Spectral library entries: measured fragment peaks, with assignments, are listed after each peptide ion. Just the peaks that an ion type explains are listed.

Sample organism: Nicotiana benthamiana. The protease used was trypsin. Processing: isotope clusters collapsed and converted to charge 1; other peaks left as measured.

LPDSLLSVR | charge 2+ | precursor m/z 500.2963
175.1187  9 y(1)+
183.1490  7 a(2)+
361.2195  6 y(3)+
474.3023  13 y(4)+
587.3868  7 y(5)+
674.4182  27 y(6)+
789.4451  43 y(7)+
868.4889  9 y(8)-H2O+
886.4988  100 y(8)+
999.5825  15 precursor+
Match confidence: 99%

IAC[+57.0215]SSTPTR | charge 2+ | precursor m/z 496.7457
133.0428  28 imm(C(cam))
157.1335  41 a(2)+
161.0917  8 int(ST-CO)
171.0761  5 int(ST-H2O)
175.1187  22 y(1)+
185.1283  30 b(2)+
189.0867  11 int(ST)
345.1584  6 b(3)+
373.2174  11 y(3)+
474.2673  5 y(4)+
543.2855  7 y(5)-H2O+
561.2980  29 y(5)+
648.3301  56 y(6)+
790.3484  8 y(7)-H2O+
808.3602  100 y(7)+
879.3969  45 y(8)+
Match confidence: 99%

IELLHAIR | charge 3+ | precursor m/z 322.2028
102.0548  8 imm(E)
110.0712  36 imm(H)
175.1188  25 y(1)+
199.1803  11 int(LL-CO)
209.1035  4 int(HA)
215.1389  54 a(2)+
223.1550  4 int(LH-CO)
225.1233  4 b(2)-H2O+
227.1748  3 int(LL)
243.1337  25 b(2)+
248.6529  89 y(4)++
251.1502  7 int(LH)
288.2027  15 y(2)+
359.2400  63 y(3)+
364.2327  4 int(LLH)
479.2718  4 y(4)-NH3+
496.2986  87 y(4)+
609.3827  100 y(5)+
722.4670  29 y(6)+
833.4984  84 y(7)-H2O+
851.5090  38 y(7)+
Match confidence: 99%

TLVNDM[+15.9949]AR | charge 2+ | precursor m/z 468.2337
175.1187  13 y(1)+
187.1439  100 a(2)+
197.1282  4 b(2)-H2O+
215.1388  38 b(2)+
393.1913  4 y(3)+
508.2161  5 y(4)+
558.2621  23 y(5)-CH4SO+
622.2602  40 y(5)+
657.3306  46 y(6)-CH4SO+
721.3286  67 y(6)+
Match confidence: 99%

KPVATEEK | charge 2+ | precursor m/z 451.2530
101.1071  6 a(1)+
102.0549  2 imm(E)
129.1020  27 y(1)-H2O+
130.0860  5 y(1)-NH3+
147.1126  10 y(1)+
169.1334  5 int(PV-CO)
197.1283  3 int(PV)
208.1440  1 b(2)-H2O+
226.1549  4 b(2)+
231.0969  1 int(TE)
258.1447  8 y(2)-H2O+
268.1652  1 int(PVA)
276.1553  10 y(2)+
307.2129  2 b(3)-H2O+
325.2234  2 b(3)+
369.2141  1 int(PVAT)
396.2597  2 b(4)+
442.2468  4 precursor-H2O++
498.2572  3 int(PVATE)
506.2449  6 y(4)+
577.2818  14 y(5)+
608.3347  3 b(6)-H2O+
626.3508  7 b(6)+
627.2979  3 int(PVATEE)
676.3497  17 y(6)+
755.3922  11 b(7)+
773.4026  100 y(7)+
Match confidence: 99%